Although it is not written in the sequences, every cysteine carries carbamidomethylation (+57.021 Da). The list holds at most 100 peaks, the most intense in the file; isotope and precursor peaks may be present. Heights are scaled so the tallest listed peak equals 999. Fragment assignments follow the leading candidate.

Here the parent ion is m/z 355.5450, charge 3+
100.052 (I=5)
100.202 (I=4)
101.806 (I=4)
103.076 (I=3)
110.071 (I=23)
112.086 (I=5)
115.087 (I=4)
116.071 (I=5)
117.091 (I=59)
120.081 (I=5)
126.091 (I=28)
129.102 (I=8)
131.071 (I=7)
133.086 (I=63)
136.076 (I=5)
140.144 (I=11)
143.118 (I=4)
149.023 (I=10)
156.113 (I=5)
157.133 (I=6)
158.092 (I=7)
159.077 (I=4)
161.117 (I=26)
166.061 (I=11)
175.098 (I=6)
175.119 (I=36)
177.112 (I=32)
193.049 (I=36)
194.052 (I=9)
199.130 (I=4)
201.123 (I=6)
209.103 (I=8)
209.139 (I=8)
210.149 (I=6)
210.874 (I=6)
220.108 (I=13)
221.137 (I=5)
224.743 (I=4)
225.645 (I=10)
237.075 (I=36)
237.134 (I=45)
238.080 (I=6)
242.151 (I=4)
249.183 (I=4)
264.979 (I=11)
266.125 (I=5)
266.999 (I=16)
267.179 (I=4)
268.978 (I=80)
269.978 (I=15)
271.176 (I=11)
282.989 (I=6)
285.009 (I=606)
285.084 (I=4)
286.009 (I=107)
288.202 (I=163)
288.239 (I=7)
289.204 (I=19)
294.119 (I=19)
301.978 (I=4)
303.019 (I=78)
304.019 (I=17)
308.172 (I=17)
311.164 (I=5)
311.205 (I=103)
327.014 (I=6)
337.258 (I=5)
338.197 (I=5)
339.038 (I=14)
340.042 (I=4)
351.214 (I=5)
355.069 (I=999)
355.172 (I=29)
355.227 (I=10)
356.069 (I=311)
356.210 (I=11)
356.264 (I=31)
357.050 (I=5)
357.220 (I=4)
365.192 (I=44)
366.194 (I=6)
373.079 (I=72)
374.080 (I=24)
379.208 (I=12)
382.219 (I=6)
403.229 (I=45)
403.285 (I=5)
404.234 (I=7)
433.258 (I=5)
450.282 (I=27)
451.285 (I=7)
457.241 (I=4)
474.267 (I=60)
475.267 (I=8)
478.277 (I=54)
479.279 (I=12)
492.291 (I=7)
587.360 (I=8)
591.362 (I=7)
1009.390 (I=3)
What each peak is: 175.119 = y1, 288.202 = y2, 403.229 = y3, 474.267 = y4, 237.134 = b2, 308.172 = b3, 365.192 = b4, 478.277 = b5, 591.362 = b6, 158.092 = y1-NH3, 271.176 = y2-NH3, 457.241 = y4-NH3, 209.139 = a2, 450.282 = a5, 242.151 = internal AGI, 266.125 = internal HAG, 379.208 = internal HAGI, 110.071 = H immonium, 112.086 = R-NH3 immonium, 289.204 = y2 13C, 366.194 = b4 13C, 404.234 = y3 13C, 451.285 = a5 13C, 475.267 = y4 13C, 479.279 = b5 13C
Suggested sequence: VHAGILADLR (confident)
Modified residues: none
Chemical formula: C47H81N15O13
Mass error: -0.6 ppm
Backbone bonds with an ion: 8 of 9
From protein: Bifunctional purine biosynthesis protein PurH (purH, Q9KY50)
Protein positions: 80-89
Order not fixed by the main ion series: V1-H2

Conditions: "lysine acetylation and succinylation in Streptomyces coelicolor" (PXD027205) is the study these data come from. Sample from Streptomyces coelicolor. The study maps lysine acetylation and succinylation in Streptomyces coelicolor and tests how deleting the sirtuin-type deacylases CobB1 and CobB2 changes them. Wild type was profiled for the acetylome, and wild type, ∆SccobB1 and ∆SccobB2 were quantified in three biological replicates after antibody enrichment of acetylated or succinylated peptides. Mycelium from TSB with 50 mM glucose was lysed in urea buffer with deacetylase inhibitors, TCA-precipitated and trypsin-digested. Acetyl- or succinyl-lysine peptides were enriched with antibody beads and run by nanoLC-MS/MS, data-dependent top 20, on a Q Exactive Orbitrap. Experimental condition: strain: M145; material: mycelium cells; medium: TSB with 50 mM glucose; time: log phase, 2 days. Proteolysis: trypsin. Which instrument and fragmentation? Q Exactive HF-X and HCD.